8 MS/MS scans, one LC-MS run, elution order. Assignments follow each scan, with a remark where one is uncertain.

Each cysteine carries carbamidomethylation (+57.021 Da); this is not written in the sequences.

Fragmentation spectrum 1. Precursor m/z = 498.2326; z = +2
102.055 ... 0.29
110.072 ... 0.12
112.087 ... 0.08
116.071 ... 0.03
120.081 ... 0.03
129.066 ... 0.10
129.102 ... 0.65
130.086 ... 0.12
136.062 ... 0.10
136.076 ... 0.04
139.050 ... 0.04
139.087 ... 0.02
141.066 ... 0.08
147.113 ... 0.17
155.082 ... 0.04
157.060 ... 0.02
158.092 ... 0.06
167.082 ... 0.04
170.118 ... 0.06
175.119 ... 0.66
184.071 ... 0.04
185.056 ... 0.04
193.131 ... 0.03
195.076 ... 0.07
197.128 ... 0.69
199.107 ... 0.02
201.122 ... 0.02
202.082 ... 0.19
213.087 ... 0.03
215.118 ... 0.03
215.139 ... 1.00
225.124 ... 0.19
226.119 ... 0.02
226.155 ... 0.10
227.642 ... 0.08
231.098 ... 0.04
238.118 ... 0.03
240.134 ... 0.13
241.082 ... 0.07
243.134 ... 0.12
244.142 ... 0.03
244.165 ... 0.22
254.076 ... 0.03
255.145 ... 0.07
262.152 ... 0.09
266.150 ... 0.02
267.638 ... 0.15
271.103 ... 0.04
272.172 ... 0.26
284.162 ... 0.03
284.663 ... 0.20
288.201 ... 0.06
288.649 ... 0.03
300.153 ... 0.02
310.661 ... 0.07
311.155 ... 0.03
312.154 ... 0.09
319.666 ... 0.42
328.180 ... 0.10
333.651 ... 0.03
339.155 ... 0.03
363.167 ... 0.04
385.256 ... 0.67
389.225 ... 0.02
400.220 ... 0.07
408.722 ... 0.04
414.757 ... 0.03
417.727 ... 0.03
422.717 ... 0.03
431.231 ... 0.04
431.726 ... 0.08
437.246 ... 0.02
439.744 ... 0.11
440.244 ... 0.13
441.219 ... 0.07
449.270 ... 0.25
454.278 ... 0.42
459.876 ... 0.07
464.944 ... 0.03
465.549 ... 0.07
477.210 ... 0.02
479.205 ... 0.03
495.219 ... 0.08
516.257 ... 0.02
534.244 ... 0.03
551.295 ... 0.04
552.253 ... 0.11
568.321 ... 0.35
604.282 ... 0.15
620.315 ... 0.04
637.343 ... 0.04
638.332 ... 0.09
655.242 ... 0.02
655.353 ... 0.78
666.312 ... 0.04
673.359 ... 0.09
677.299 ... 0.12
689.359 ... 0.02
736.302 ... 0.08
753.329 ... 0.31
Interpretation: ELSNS[+79.9663]PLR
Estimated confidence: high, 99%
Next best: -
Theoretical neutral mass: 994.4485 Da | Matched intensity: 48% | From protein: Serine/arginine repetitive matrix protein 2 (SRRM2, Q9UQ35) | Position in protein: 1316-1323
Annotated peaks: y1 175.119 | y2 288.201 | y3 385.256 | y4 552.253 | y5++ 333.651 | y6 753.329 | b2 243.134 | y1-NH3 158.092 | y4-H3PO4 454.278 | y4-H2O 534.244 | y4-H3PO4++ 227.642 | y5-H3PO4 568.321 | y5-H3PO4++ 284.663 | y6-H3PO4 655.353 | y6-NH3 736.302 | y6-H3PO4++ 328.180 | b2-H2O 225.124 | b3-H2O 312.154 | a1 102.055 | a2 215.139 | SN-H2O internal 184.071 | LS internal 201.122 | SN internal 202.082 | imm R-NH3 112.087

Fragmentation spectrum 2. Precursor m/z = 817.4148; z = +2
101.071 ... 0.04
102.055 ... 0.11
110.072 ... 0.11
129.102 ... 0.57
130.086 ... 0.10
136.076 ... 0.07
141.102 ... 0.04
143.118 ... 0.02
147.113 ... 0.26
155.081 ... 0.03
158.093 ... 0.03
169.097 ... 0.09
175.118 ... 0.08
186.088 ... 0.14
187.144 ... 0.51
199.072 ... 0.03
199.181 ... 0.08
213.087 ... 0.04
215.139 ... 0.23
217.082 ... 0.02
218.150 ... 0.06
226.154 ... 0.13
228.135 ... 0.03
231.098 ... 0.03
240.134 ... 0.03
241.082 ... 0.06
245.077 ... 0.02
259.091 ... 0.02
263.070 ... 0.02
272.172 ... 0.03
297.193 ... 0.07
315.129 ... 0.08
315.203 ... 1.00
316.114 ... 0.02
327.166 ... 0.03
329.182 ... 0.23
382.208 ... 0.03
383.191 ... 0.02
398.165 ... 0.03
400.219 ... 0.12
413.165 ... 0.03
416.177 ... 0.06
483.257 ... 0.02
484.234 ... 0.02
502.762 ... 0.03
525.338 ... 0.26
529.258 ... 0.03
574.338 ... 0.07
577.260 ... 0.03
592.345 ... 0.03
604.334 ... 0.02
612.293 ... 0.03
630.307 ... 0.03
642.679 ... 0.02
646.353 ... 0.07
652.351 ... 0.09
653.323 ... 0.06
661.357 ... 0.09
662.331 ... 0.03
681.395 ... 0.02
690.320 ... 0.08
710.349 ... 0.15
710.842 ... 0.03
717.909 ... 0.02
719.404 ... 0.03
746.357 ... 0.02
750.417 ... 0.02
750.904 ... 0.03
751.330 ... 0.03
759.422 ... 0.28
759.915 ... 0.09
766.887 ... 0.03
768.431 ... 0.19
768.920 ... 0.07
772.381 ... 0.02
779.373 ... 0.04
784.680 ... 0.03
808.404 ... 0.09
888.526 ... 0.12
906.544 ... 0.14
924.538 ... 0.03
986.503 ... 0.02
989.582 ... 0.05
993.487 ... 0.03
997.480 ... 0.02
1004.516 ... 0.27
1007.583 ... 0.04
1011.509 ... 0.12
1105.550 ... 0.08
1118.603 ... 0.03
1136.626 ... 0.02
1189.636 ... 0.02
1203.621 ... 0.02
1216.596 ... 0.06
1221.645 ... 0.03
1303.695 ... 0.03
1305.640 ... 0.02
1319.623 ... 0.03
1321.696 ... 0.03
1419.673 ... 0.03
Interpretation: TLNAETPKSS[+79.9663]PLPAK
Estimated confidence: medium, 80%
Next best: TLNAETPKS[+79.9663]SPLPAK - very low, 20%
From protein: 7SK snRNA methylphosphate capping enzyme (MEPCE, Q7L2J0) | Position in protein: 208-222
Annotated peaks (first sequence): y1 147.113 | y2 218.150 | y3 315.203 | y5 525.338 | y7 779.373 | y9 1004.516 | y9++ 502.762 | y10 1105.550 | y12 1305.640 | y12++ 653.323 | y13 1419.673 | y13++ 710.349 | y14++ 766.887 | b2 215.139 | b3 329.182 | b4 400.219 | b5 529.258 | b6 630.307 | b12 1319.623 | y1-H2O 129.102 | y1-NH3 130.086 | y3-H2O 297.193 | y7-H3PO4 681.395 | y9-H3PO4 906.544 | y9-H2O 986.503 | y10-H3PO4 1007.583 | y11-H3PO4 1136.626 | y11-H2O 1216.596 | y12-H3PO4++ 604.334 | y13-H3PO4 1321.696 | y13-H3PO4++ 661.357 | y14-H3PO4++ 717.909 | b4-H2O 382.208 | b4-NH3 383.191 | b6-H2O 612.293 | b10-H3PO4 1011.509 | b12-H3PO4 1221.645 | a2 187.144 | prec-H3PO4++ 768.431 | prec-H2O++ 808.404 | PA-CO internal 141.102 | NA-CO internal 158.093 | PA internal 169.097 | NA internal 186.088 | ET-H2O internal 213.087 | PK internal 226.154 | LN internal 228.135 | ET internal 231.098 | NAE internal 315.129 | NAET internal 416.177 | PKSS[+79.9663]PL internal 690.320 | imm E 102.055

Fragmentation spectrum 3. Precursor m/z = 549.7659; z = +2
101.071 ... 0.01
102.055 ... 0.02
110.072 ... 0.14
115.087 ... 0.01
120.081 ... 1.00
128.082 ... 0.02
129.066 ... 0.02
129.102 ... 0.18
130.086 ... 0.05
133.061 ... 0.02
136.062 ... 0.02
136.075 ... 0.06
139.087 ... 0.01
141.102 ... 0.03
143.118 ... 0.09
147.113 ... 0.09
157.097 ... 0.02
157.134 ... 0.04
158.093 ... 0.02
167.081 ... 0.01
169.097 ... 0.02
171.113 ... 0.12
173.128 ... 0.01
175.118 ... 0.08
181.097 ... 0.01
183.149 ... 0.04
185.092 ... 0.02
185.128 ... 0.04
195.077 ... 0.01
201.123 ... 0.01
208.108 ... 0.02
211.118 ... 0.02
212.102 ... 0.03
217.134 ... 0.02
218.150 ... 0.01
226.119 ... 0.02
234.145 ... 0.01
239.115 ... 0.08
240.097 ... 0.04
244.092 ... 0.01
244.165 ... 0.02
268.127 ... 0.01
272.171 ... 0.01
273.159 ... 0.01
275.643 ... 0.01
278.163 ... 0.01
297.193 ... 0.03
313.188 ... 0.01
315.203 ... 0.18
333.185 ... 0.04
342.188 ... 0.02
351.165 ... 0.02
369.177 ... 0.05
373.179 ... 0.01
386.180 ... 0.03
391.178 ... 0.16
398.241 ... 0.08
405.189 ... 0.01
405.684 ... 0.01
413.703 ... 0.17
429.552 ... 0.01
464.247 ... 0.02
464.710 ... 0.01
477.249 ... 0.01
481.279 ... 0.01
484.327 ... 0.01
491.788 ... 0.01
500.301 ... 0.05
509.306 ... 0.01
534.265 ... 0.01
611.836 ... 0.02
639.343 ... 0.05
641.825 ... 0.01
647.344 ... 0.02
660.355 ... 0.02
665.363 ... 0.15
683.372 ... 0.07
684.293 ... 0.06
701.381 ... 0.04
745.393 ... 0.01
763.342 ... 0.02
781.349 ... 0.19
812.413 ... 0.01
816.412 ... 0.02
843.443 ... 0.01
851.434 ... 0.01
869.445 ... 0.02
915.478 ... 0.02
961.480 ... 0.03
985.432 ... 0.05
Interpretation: IGFPSTT[+79.9663]PAK
Estimated confidence: fairly high, 90%
Next best: IGFPS[+79.9663]TTPAK - very low, 5%
Theoretical neutral mass: 1097.5158 Da | Matched intensity: 58% | From protein: CAP-Gly domain-containing linker protein 1 (CLIP1, P30622) | Position in protein: 281-290
Annotated peaks (first sequence): y1 147.113 | y2 218.150 | y3 315.203 | y6 684.293 | y7 781.349 | y7++ 391.178 | y8++ 464.710 | y9 985.432 | b2 171.113 | y1-H2O 129.102 | y1-NH3 130.086 | y2-NH3 201.123 | y3-H2O 297.193 | y4-H3PO4 398.241 | y7-H3PO4 683.372 | y7-H2O 763.342 | y7-H3PO4++ 342.188 | a2 143.118 | PA-CO internal 141.102 | PS-CO internal 157.097 | PS-H2O internal 167.081 | PA internal 169.097 | PS internal 185.092 | imm F 120.081

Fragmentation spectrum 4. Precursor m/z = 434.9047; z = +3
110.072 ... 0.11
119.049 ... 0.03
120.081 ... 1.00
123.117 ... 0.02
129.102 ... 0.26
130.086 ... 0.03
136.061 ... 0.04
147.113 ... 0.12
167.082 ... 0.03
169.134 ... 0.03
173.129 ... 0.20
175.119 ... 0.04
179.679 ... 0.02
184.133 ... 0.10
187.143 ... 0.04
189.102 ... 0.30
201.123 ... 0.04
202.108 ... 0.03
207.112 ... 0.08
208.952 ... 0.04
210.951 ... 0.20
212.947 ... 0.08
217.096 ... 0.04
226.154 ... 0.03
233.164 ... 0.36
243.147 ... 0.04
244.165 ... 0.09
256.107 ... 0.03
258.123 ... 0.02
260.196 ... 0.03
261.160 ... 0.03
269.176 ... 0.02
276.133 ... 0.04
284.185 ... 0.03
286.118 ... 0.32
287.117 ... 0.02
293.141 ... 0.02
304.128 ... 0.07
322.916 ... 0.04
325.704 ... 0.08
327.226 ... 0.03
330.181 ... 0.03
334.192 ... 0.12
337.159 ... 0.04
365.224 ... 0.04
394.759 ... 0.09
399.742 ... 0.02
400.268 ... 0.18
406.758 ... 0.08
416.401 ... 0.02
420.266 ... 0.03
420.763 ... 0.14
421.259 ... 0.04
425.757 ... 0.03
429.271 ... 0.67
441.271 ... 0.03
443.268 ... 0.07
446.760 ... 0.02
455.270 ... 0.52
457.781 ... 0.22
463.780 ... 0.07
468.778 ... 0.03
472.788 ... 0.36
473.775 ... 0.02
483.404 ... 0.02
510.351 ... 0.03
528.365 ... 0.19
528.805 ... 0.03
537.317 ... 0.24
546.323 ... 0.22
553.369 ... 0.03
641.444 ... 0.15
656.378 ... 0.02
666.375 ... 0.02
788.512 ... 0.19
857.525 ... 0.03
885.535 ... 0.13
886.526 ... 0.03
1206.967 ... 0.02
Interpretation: LFSS[+79.9663]FLKRPK
Estimated confidence: fairly high, 85%
Next best: LFS[+79.9663]SFLKRPK - very low, 10%
Theoretical neutral mass: 1301.6897 Da | Matched intensity: 48% | From protein: Protein 4.1 (EPB41, P11171) | Position in protein: 82-91
Annotated peaks (first sequence): y1 147.113 | y2 244.165 | y3 400.268 | y4 528.365 | y5 641.444 | y6 788.512 | y6++ 394.759 | b2 261.160 | y1-H2O 129.102 | y1-NH3 130.086 | y2-H2O 226.154 | y4-H2O 510.351 | y7-H3PO4++ 429.271 | y8-H3PO4++ 472.788 | y9-H3PO4++ 546.323 | b2-H2O 243.147 | b3-H2O 330.181 | a2 233.164 | imm F 120.081

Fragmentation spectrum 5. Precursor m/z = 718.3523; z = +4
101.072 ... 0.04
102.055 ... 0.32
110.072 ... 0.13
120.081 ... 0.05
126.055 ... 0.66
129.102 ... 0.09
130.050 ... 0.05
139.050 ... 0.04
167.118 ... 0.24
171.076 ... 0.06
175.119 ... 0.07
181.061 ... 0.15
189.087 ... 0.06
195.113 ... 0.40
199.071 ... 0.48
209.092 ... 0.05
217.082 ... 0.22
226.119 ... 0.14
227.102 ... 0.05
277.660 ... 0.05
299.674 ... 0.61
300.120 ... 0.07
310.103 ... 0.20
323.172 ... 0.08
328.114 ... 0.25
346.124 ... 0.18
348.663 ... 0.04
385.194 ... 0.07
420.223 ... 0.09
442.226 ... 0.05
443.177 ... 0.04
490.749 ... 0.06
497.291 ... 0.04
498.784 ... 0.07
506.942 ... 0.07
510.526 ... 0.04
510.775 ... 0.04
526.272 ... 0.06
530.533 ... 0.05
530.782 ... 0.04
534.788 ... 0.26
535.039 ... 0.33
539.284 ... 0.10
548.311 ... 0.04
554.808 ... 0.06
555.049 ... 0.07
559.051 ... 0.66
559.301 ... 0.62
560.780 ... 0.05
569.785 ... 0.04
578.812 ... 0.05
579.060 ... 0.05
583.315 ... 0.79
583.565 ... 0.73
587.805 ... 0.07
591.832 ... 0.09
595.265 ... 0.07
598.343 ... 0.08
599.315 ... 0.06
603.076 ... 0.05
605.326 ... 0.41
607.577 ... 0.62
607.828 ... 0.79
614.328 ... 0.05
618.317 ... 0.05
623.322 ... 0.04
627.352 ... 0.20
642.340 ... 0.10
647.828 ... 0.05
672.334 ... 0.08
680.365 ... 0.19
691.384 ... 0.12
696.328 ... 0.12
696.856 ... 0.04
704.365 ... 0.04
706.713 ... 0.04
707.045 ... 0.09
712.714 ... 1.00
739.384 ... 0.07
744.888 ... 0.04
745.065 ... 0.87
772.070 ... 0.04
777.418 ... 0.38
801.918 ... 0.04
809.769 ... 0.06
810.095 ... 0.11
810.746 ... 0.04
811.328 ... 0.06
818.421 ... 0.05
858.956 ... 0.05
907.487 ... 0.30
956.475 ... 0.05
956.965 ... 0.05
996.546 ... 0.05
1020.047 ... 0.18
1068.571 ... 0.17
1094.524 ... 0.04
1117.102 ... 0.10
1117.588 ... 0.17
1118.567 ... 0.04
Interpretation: [+42.0106]-SSEPPPPPQPPTHQASVGLLDTPRS[+79.9663]R
Estimated confidence: medium, 75%
Next best: [+42.0106]-SSEPPPPPQPPTHQASVGLLDT[+79.9663]PRSR - very low, 20%
From protein: Calcium-regulated heat-stable protein 1 (CARHSP1, Q9Y2V2) | Position in protein: 2-27
Annotated peaks (first sequence): y1 175.119 | y4 595.265 | y5++ 348.663 | y17++ 956.475 | b1 130.050 | b2 217.082 | b3 346.124 | b4 443.177 | y4-H3PO4 497.291 | y5-H3PO4 598.343 | y5-H3PO4++ 299.674 | y9-H3PO4++ 498.784 | y10-H3PO4++ 548.311 | y11-H3PO4++ 591.832 | y12-H3PO4++ 627.352 | y13-H3PO4++ 691.384 | y16-H3PO4++ 858.956 | y17-H3PO4++ 907.487 | y19-H3PO4++ 1020.047 | y20-H3PO4++ 1068.571 | y21-H3PO4++ 1117.102 | b2-H2O 199.071 | b3-H2O 328.114 | a1 102.055 | a2 189.087 | PPQ internal 323.172 | PPPQ internal 420.223 | PPPPPQ internal 614.328 | imm Q 101.072 | imm H 110.072

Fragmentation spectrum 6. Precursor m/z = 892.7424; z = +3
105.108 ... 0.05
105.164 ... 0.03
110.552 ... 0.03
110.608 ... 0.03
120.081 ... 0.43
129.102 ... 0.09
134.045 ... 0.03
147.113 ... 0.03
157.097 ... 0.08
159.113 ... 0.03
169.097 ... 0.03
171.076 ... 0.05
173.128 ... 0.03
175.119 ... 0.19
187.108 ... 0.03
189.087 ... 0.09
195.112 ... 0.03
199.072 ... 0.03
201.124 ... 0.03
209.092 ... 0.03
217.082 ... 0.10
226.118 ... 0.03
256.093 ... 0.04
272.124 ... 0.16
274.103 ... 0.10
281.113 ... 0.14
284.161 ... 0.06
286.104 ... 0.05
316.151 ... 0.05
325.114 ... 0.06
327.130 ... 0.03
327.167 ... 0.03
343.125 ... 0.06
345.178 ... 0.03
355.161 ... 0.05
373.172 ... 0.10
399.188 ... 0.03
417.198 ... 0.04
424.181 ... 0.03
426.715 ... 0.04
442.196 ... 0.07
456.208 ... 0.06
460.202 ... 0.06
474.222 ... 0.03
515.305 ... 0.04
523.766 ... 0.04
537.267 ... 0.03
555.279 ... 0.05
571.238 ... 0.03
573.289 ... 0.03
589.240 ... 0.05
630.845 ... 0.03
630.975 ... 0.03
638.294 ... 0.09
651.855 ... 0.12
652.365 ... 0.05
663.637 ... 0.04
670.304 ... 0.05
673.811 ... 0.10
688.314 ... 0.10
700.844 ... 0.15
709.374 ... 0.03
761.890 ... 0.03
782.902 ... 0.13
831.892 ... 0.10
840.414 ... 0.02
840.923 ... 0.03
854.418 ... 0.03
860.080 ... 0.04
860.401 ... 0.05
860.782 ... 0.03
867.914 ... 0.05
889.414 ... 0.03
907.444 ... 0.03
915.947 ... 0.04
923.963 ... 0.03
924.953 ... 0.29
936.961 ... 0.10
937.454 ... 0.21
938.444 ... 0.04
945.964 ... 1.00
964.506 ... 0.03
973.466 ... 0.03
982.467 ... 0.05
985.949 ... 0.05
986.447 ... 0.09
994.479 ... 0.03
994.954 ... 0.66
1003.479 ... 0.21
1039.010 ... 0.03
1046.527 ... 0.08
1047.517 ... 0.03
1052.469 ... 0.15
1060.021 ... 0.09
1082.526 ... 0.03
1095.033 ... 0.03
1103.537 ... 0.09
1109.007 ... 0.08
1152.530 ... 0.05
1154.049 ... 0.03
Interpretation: VGDTSLDPNDFDFTVTGRGS[+79.9663]PSRR
Estimated confidence: medium, 80%
Next best: VGDTSLDPNDFDFT[+79.9663]VTGRGSPSRR - very low, 10%; VGDTSLDPNDFDFTVT[+79.9663]GRGSPSRR - very low, 5%
From protein: Methyl-CpG-binding protein 2 (MECP2, P51608) | Position in protein: 145-168
Annotated peaks (first sequence): y1 175.119 | y4 515.305 | y12++ 700.844 | y14++ 831.892 | y17++ 994.954 | y18++ 1052.469 | y19++ 1109.007 | y20++ 1152.530 | b2 157.097 | b3 272.124 | b4 373.172 | b5 460.202 | b6 573.289 | b7 688.314 | y12-H3PO4++ 651.855 | y13-H3PO4++ 709.374 | y14-H3PO4++ 782.902 | y15-H3PO4++ 840.414 | y17-H3PO4++ 945.964 | y17-H2O++ 985.949 | y17-NH3++ 986.447 | y18-H3PO4++ 1003.479 | y19-H3PO4++ 1060.021 | y20-H3PO4++ 1103.537 | b4-H2O 355.161 | b5-H2O 442.196 | b6-H2O 555.279 | b7-H2O 670.304 | a2 129.102 | a4 345.178 | prec-H3PO4+++ 860.080 | TS-H2O internal 171.076 | SL-CO internal 173.128 | TS internal 189.087 | DT-H2O internal 199.072 | SL internal 201.124 | DT internal 217.082 | GDT-H2O internal 256.093 | GDT internal 274.103 | SLD internal 316.151 | DPN internal 327.130 | DTSL internal 417.198 | imm F 120.081 | y15-H3PO4++ iso1 840.923

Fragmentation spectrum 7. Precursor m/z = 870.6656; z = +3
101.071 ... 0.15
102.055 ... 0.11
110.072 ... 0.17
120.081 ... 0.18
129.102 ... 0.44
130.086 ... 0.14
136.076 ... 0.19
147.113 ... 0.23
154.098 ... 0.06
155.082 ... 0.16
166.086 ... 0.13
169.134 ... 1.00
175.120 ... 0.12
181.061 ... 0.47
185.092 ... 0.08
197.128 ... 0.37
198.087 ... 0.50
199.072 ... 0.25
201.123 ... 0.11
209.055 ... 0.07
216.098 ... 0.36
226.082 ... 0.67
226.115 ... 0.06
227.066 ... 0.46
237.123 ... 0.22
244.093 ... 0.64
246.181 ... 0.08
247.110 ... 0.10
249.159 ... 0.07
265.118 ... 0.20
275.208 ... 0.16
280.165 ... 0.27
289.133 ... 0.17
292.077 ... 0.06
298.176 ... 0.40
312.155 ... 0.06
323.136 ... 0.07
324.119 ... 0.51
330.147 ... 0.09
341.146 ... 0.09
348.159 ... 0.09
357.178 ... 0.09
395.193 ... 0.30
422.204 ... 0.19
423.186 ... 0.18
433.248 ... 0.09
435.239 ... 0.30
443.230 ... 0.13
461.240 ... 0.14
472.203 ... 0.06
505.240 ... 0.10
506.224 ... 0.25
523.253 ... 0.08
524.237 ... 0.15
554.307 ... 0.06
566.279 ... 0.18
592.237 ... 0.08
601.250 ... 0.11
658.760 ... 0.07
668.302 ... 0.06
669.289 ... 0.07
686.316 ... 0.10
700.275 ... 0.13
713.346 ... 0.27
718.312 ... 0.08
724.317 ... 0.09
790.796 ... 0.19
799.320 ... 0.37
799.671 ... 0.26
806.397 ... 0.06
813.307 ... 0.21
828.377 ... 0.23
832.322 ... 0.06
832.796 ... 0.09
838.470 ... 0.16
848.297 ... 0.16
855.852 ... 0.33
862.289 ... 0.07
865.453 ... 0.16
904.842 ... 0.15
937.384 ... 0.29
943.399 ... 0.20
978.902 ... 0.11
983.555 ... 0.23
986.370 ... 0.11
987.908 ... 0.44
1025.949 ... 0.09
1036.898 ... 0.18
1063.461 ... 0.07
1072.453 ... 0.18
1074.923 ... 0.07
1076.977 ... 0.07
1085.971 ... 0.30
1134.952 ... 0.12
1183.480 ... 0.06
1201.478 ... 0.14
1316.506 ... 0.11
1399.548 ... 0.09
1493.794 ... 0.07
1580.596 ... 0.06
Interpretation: QDPVTYIS[+79.9663]ET[+79.9663]DEEDDFMCKK
Estimated confidence: high, 99%
Next best: -
Theoretical neutral mass: 2608.9628 Da | Matched intensity: 60% | From protein: Replication factor C subunit 1 (RFC1, P35251) | Position in protein: 101-120
Annotated peaks: y1 147.113 | y2 275.208 | y3 435.239 | y4 566.279 | y5 713.346 | y5++ 357.178 | y6 828.377 | y7 943.399 | y7++ 472.203 | y8 1072.453 | y9 1201.478 | y9++ 601.250 | y10 1316.506 | y10++ 658.760 | b2 244.093 | b3 341.146 | y1-H2O 129.102 | y1-NH3 130.086 | y9-H2O 1183.480 | y9-H2O++ 592.237 | y11-H3PO4 1399.548 | y11-H3PO4++ 700.275 | y13-H3PO4++ 848.297 | y14-H3PO4++ 904.842 | y15-H3PO4++ 986.370 | y16-H3PO4++ 1036.898 | y18-H3PO4++ 1134.952 | b2-H2O 226.082 | b2-NH3 227.066 | b3-H2O 323.136 | b3-NH3 324.119 | b4-H2O 422.204 | b4-NH3 423.186 | b5-H2O 523.253 | b5-NH3 524.237 | b6-H2O 686.316 | a1 101.071 | a2 216.098 | PV-CO internal 169.134 | PV internal 197.128 | VT internal 201.123 | TY-CO internal 237.123 | TY-H2O internal 247.110 | TY internal 265.118 | PVT-H2O internal 280.165 | CK internal 289.133 | MC internal 292.077 | PVT internal 298.176 | DPV internal 312.155 | PVTY internal 461.240 | imm E 102.055 | imm F 120.081 | imm Y 136.076

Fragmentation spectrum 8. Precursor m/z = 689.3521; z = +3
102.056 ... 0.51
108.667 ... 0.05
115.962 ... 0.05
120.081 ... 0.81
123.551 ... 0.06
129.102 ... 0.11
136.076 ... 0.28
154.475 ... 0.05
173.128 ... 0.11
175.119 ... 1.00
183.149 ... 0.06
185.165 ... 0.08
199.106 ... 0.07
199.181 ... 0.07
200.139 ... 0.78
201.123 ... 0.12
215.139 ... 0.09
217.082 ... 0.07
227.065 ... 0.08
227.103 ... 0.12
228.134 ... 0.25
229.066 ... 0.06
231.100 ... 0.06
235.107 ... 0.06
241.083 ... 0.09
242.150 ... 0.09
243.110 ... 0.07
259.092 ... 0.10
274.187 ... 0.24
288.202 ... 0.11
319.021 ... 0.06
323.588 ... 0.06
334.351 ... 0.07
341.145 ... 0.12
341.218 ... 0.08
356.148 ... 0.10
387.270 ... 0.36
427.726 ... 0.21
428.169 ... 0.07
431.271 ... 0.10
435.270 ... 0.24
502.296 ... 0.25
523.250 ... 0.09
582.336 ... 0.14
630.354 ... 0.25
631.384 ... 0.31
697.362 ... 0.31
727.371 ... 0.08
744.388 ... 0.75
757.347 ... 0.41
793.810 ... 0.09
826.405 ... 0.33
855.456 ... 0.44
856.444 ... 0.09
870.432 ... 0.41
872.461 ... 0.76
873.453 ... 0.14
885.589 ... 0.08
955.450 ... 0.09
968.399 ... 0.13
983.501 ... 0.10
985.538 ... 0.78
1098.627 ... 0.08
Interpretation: LSFS[+79.9663]PENILIQNQDIVR
Estimated confidence: fairly high, 95%
Next best: -
Theoretical neutral mass: 2065.0245 Da | Matched intensity: 68% | From protein: Little elongation complex subunit 1 (ICE1, Q9Y2F5) | Position in protein: 957-973
Annotated peaks: y1 175.119 | y2 274.187 | y3 387.270 | y4 502.296 | y5 630.354 | y6 744.388 | y7 872.461 | y8 985.538 | y9 1098.627 | b2 201.123 | b8 968.399 | y6-NH3 727.371 | y7-H2O++ 427.726 | b7-H3PO4 757.347 | b8-H3PO4 870.432 | b9-H3PO4 983.501 | a2 173.128 | PE-CO internal 199.106 | NI-CO internal 200.139 | PE internal 227.103 | NI internal 228.134 | SF internal 235.107 | IQ internal 242.150 | QN internal 243.110 | PEN internal 341.145 | NIL internal 341.218 | imm E 102.056 | imm F 120.081

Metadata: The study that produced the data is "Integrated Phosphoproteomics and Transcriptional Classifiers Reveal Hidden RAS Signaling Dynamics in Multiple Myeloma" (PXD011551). Sample: Homo sapiens. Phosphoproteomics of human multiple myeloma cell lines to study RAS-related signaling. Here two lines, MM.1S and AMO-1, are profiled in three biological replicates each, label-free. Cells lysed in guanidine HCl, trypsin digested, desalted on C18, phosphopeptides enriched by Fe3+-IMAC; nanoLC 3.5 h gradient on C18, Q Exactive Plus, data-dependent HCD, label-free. Experimental condition: health: multiple myeloma; strain: MM.1S; extract: phosphopeptide enrichment (Fe3+-IMAC). The protease here was trypsin. Acquisition details: instrument Q Exactive Plus, fragmentation HCD.